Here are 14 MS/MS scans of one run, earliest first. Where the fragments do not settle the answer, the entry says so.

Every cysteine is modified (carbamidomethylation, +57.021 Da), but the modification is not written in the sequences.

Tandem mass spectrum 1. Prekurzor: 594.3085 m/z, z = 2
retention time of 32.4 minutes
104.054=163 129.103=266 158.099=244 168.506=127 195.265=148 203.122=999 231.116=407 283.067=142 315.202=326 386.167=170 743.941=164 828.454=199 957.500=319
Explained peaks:
315.202: y3
828.454: y8
957.500: y9
231.116: b2
129.103: y1-18
203.122: a2
386.167: internal GNDV
104.054: immonium M
Peptide: MVEGNDVKPAK
Chance of being right: 0.90
Modifications: none
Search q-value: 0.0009
From protein: Uncharacterized protein (LOC112276417, A9SPH7)
Protein's organism: Physcomitrium patens

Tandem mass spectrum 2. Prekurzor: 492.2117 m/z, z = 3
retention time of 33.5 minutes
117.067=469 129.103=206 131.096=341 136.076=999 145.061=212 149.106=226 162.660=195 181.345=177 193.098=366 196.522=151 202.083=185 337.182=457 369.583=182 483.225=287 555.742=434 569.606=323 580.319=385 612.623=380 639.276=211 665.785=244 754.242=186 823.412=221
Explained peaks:
580.319: y5
823.412: y7
555.742: y10(2+)
665.785: y12(2+)
145.061: b2
202.083: b3
129.103: y1-18
117.067: a2
136.076: immonium Y
Peptide: SGGYGDDNEGGYRK
Chance of being right: 0.90
Modifications: none
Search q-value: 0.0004
From protein: Uncharacterized protein (LOC112283797, A0A2K1KE26)
Protein's organism: Physcomitrium patens

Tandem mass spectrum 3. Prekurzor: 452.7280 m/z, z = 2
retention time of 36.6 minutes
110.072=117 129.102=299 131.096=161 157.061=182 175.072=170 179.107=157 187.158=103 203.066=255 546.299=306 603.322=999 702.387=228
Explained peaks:
546.299: y5
603.322: y6
702.387: y7
203.066: b2
175.072: a2
Peptide: SDVGGNISR
Chance of being right: 0.90
Modifications: none
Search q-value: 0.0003
From protein: Glycolipid transfer protein domain-containing protein (LOC112294806, A0A7I4B6H6)
Protein's organism: Physcomitrium patens

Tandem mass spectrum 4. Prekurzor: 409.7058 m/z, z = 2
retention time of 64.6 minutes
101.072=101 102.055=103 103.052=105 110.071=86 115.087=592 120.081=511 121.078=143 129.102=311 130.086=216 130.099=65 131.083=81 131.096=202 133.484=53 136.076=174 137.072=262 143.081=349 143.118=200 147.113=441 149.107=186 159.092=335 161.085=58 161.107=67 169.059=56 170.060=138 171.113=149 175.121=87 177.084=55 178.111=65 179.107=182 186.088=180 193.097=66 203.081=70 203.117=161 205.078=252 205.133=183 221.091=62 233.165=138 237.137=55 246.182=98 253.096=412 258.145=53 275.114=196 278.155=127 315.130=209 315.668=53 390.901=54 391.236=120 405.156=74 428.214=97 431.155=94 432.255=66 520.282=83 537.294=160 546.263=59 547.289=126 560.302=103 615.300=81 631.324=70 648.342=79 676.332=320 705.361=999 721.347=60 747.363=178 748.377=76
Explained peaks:
147.113: y1
246.182: y2
432.255: y3
547.289: y4
676.332: y5
747.363: y6
143.081: b2
129.102: y1-18
130.086: y1-17
115.087: a2
431.155: internal EDW
102.055: immonium E
159.092: immonium W
Peptide: AAEDWVK
Chance of being right: 0.99
Modifications: none
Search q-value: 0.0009
From protein: X8 domain-containing protein (LOC112275017, A9T438)
Protein's organism: Physcomitrium patens
Probably co-isolated: IGQELMK [z=2] - b2 171.113, y2 278.155, y3 391.236, b4 428.214, y4 520.282, y5 648.342, y6 705.361

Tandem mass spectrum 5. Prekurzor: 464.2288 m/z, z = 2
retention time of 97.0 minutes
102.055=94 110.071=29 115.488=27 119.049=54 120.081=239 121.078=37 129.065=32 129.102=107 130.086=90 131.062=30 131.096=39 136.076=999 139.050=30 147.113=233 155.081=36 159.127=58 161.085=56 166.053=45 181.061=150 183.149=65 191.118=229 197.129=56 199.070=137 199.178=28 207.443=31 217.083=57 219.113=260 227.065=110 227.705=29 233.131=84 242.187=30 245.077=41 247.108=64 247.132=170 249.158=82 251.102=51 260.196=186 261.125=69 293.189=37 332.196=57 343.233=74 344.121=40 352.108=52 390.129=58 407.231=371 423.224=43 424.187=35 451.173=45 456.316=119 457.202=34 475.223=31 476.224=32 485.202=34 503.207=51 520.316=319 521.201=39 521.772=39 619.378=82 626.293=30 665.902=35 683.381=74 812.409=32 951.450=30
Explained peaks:
147.113: y1
260.196: y2
407.231: y3
520.316: y4
683.381: y5
245.077: b2
129.102: y1-18
130.086: y1-17
242.187: y2-18
343.233: y3-64
456.316: y4-64
619.378: y5-64
227.065: b2-18
390.129: b3-18
102.055: a1
217.083: a2
233.131: internal LM[Oxidation]-28
261.125: internal LM[Oxidation]
424.187: internal YLM[Oxidation]
136.076: immonium Y
Peptide: EDYLM[Oxidation]LK
Chance of being right: 0.50
Also possible: EDYLM[Oxidation]IK [0.50]

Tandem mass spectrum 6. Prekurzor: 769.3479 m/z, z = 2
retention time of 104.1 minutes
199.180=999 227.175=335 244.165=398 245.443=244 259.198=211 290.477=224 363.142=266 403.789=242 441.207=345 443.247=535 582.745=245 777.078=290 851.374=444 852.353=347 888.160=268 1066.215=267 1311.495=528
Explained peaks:
244.165: y2
851.374: y7
1311.495: y11
227.175: b2
199.180: a2
Peptide: LLDDTESCSCLPK
Chance of being right: 0.90
Modifications: only the fixed ones
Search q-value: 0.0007
From protein: Apyrase (LOC112276123, A9RHV6)
Protein's organism: Physcomitrium patens

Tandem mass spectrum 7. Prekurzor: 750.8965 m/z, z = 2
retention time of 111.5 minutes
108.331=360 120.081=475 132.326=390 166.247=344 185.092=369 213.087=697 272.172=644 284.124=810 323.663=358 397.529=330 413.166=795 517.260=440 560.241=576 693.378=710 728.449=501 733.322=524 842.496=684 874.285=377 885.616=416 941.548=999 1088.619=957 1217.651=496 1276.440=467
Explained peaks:
272.172: y2
728.449: y6
842.496: y7
941.548: y8
1088.619: y9
1217.651: y10
693.378: y12(2+)
213.087: b2
284.124: b3
413.166: b4
560.241: b5
185.092: a2
120.081: immonium F
Peptide: DPAEFVNSIQKPR
Chance of being right: 0.99
Modifications: none
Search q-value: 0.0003
From protein: 6-phosphogluconate dehydrogenase, decarboxylating (LOC112289741, A9U2X9)
Protein's organism: Physcomitrium patens

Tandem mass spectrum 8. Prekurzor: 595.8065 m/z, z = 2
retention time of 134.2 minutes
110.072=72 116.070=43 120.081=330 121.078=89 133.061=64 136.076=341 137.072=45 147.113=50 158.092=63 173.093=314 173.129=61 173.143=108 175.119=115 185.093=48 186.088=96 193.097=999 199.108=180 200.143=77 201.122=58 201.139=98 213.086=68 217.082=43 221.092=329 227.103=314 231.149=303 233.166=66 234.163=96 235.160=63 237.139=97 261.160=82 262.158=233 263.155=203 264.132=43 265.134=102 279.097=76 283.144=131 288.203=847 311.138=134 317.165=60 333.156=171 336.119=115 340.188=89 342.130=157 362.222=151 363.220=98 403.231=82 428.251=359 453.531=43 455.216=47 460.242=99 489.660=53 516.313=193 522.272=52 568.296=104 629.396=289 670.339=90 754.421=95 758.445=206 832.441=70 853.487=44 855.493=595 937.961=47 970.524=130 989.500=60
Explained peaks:
175.119: y1
288.203: y2
403.231: y3
516.313: y4
629.396: y5
758.445: y6
855.493: y7
428.251: y7(2+)
970.524: y8
221.092: b2
336.119: b3
158.092: y1-17
193.097: a2
185.093: internal DP-28
199.108: internal PE-28
213.086: internal DP
227.103: internal PE
279.097: internal YD
340.188: internal PEI
342.130: internal DPE
455.216: internal DPEI
568.296: internal PEIID
136.076: immonium Y
Peptide: GYDPEIIDIR
Chance of being right: 0.99
Modifications: none
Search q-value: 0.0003

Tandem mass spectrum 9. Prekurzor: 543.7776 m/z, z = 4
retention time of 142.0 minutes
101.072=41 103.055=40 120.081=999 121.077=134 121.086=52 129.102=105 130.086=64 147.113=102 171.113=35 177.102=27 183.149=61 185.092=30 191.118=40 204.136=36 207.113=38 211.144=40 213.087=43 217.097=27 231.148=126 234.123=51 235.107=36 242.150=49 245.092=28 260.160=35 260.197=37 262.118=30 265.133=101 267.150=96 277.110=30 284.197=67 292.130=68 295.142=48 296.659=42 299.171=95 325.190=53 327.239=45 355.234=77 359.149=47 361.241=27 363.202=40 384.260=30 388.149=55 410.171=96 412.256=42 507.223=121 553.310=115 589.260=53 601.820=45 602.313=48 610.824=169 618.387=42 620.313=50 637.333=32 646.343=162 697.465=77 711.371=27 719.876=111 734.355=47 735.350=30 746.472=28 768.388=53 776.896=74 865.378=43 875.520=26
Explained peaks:
147.113: y1
260.197: y2
361.241: y3
618.387: y5
746.472: y6
875.520: y7
553.310: y9(2+)
610.824: y10(2+)
646.343: y11(2+)
719.876: y12(2+)
776.896: y13(2+)
295.142: b2
410.171: b3
507.223: b4
620.313: b5
734.355: b6
129.102: y1-18
130.086: y1-17
601.820: y10-18(2+)
602.313: y10-17(2+)
637.333: y11-18(2+)
711.371: y12-17(2+)
768.388: y13-17(2+)
267.150: a2
183.149: internal PL-28
185.092: internal DP-28
211.144: internal PL
213.087: internal DP
234.123: internal NF-28
262.118: internal NF
325.190: internal PLN
120.081: immonium F
121.086: immonium F isotope
Peptide: FFDPLNFADTEEKKETLK
Chance of being right: 0.99
Modifications: none
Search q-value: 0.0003
From protein: Chlorophyll a-b binding protein, chloroplastic (LOC112281442, A9U3M1)
Protein's organism: Physcomitrium patens

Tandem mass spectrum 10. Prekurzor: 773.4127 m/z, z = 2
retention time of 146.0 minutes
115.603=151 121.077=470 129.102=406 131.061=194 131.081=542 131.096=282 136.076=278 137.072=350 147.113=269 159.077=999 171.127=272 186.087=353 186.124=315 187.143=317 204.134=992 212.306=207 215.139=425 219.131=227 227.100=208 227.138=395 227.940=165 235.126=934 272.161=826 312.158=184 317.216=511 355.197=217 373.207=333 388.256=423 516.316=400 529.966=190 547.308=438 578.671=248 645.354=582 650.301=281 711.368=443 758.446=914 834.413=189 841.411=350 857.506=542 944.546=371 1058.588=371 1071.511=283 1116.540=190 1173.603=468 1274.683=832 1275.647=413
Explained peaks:
147.113: y1
204.134: y2
317.216: y3
388.256: y4
516.316: y5
645.354: y6
758.446: y7
857.506: y8
944.546: y9
1058.588: y10
1173.603: y11
159.077: b2
272.161: b3
373.207: b4
129.102: y1-18
186.124: y2-18
355.197: b4-18
131.081: a2
187.143: internal LT-28
215.139: internal LT
Peptide: SALTDNSVIEQALGK
Chance of being right: 0.99
Modifications: none
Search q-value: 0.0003
From protein: Uncharacterized protein (LOC112284582, A9T4E1)
Protein's organism: Physcomitrium patens

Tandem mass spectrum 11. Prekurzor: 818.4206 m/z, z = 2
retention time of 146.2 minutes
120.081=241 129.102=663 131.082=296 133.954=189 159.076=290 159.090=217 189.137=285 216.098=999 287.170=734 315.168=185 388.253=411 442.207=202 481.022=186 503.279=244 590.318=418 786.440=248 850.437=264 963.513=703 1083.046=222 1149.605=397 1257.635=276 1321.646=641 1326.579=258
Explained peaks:
388.253: y4
503.279: y5
590.318: y6
850.437: y8
963.513: y9
1149.605: y11
1321.646: y13
159.076: b2
216.098: b3
315.168: b4
129.102: y1-18
131.082: a2
287.170: a4
Peptide: SAGVGDSVLM[Oxidation]LSDGLAK
Chance of being right: 0.99
Modifications: oxidation on M10
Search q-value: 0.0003
From protein: Glutaredoxin-dependent peroxiredoxin (LOC112290846, A0A2K1JL46)
Protein's organism: Physcomitrium patens

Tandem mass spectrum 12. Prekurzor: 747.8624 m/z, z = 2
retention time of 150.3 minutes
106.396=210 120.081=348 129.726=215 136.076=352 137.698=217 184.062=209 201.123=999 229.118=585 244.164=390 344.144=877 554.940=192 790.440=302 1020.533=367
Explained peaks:
244.164: y2
790.440: y8
1020.533: y10
229.118: b2
344.144: b3
201.123: a2
120.081: immonium F
Peptide: DLDMTETFGVAAPK
Chance of being right: 0.90
Modifications: none
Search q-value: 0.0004
From protein: Cytochrome P450 (LOC112274259, A9TW51)
Protein's organism: Physcomitrium patens

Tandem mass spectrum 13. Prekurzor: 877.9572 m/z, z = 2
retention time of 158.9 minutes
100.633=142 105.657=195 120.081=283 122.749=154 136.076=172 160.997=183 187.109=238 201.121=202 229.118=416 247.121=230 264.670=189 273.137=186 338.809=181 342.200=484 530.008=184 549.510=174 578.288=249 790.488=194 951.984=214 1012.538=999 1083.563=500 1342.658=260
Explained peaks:
1012.538: y9
1083.563: y10
1342.658: y12
229.118: b2
342.200: b3
201.121: a2
Peptide: DLLACVAPPLTENDVK
Chance of being right: 0.90
Modifications: only the fixed ones
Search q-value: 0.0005
From protein: Transmembrane 9 superfamily member (LOC112281784, A0A2K1KPU5)
Protein's organism: Physcomitrium patens

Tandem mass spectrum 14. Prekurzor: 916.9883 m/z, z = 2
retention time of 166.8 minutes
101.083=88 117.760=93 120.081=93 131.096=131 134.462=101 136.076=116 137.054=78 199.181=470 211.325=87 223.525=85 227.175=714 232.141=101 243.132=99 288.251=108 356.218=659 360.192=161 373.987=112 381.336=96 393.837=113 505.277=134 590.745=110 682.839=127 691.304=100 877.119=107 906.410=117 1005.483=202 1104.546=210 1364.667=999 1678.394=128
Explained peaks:
232.141: y2
906.410: y8
1005.483: y9
1104.546: y10
1364.667: y12
682.839: y12(2+)
227.175: b2
356.218: b3
199.181: a2
243.132: internal LE
360.192: internal PYV
136.076: immonium Y
Peptide: ILELPYVVESDTLEGR
Chance of being right: 0.90
Modifications: none
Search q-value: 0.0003
From protein: Phosphoglycerate kinase (LOC112291435, A9S9Y1)
Protein's organism: Physcomitrium patens

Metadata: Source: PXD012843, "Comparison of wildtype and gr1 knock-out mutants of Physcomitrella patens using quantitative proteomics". Species sampled: Physcomitrium patens. 15N metabolic labelling of protonema, mill homogenisation, SDS extraction, FASP tryptic digestion; nanoLC C18 50 cm gradient on Q Exactive Plus, positive mode, top-12 HCD data-dependent acquisition. Recorded for this sample: material: protonema; treatment: high light; time: 1 h; mixed genotypes: wild type background (plastid roGFP2 sensor line) and gr1 knockout. Proteolytic enzyme: trypsin. Note that fragmentation was by HCD.